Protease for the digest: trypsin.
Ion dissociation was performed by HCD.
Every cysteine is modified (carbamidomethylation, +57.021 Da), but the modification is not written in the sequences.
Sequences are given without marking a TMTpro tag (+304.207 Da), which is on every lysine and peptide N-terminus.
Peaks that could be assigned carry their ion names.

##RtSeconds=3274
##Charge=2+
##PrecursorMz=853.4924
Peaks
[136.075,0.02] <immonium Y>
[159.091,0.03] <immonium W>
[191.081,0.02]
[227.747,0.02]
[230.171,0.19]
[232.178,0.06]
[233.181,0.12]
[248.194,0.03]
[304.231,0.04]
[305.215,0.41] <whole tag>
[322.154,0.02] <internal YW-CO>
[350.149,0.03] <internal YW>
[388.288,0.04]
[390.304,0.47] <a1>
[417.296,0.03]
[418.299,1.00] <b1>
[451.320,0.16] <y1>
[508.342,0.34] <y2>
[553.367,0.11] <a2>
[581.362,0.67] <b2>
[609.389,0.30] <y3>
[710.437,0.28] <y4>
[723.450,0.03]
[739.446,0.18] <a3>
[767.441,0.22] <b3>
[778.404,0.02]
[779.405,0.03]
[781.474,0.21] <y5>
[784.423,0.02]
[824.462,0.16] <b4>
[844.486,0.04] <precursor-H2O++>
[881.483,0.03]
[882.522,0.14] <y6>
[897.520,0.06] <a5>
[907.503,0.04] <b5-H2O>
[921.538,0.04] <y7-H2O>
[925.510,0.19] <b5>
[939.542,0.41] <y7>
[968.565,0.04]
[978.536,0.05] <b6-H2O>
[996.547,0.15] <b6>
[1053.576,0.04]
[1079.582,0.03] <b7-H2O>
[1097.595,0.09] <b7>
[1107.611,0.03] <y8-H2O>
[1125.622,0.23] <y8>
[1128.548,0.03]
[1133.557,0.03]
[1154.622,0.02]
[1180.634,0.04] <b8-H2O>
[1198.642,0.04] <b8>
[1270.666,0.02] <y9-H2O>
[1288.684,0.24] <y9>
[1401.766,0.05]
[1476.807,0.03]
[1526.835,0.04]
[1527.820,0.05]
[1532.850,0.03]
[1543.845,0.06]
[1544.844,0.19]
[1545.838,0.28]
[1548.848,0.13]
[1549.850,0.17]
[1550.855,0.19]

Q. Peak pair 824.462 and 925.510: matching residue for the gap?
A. Spacing 101.048 -> threonine (T), residue mass 101.048.

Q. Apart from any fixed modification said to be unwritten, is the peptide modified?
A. No modifications to list.

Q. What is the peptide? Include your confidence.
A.
  IYWGTATTGK [99%]

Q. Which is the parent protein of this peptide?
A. Tyrosine--tRNA ligase, cytoplasmic (YARS1, P54577), residues 38 to 47.